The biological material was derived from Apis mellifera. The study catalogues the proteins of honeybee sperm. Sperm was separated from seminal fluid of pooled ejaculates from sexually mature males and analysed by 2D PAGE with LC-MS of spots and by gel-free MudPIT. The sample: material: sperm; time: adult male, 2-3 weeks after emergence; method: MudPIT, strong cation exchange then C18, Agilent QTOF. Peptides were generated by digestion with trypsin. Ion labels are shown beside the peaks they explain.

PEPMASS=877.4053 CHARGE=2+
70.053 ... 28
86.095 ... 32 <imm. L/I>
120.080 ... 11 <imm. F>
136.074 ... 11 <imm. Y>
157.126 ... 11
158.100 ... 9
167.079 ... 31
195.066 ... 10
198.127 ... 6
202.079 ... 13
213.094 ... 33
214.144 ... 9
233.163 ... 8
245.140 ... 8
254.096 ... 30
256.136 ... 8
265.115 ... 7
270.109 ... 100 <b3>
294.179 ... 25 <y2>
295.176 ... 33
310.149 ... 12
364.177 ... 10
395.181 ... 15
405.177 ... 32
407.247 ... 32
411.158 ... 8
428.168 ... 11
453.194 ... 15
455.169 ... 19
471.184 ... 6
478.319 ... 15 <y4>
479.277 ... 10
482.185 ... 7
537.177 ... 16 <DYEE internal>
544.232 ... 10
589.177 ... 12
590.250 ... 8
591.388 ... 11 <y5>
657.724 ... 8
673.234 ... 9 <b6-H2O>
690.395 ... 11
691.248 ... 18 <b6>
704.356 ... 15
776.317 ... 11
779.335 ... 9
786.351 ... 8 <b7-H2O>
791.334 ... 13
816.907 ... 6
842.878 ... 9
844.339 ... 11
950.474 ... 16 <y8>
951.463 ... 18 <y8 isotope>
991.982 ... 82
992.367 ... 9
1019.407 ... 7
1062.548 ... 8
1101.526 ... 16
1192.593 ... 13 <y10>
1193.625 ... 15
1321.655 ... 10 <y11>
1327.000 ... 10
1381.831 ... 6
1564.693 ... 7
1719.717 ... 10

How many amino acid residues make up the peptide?
Residue count: 15.

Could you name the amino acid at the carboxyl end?
K, lysine.

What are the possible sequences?
GPDYEEIDDELAIFK
How sure: 0.99
Lower-ranked matches: none in contention

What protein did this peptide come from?
Facilitated trehalose transporter Tret1 isoform X2 (551957, A0A7M7LMX7), residues 215 to 229.

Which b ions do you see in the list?
b3 and b6.